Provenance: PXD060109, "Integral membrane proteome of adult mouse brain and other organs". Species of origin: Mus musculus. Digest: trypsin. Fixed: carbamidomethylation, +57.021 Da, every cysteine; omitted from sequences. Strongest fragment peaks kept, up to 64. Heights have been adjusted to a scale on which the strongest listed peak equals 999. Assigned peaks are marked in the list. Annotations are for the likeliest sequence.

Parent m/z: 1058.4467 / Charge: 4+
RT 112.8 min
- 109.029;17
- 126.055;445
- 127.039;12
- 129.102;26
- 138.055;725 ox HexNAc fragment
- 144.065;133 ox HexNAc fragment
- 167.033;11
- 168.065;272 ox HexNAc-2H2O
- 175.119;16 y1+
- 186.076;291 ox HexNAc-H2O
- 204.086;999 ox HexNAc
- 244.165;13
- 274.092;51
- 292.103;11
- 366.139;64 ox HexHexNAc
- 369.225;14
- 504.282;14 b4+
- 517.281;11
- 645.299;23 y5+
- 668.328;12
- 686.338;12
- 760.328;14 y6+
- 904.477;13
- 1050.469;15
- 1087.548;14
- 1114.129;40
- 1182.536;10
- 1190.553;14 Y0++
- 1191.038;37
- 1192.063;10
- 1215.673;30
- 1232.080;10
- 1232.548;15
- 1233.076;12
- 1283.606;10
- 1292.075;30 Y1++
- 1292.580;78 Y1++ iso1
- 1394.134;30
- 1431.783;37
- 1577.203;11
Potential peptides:
  FKLDWLGNCSGLNDDSYGYR with an N-glycan of about 1851 Da, composition not settled | 90%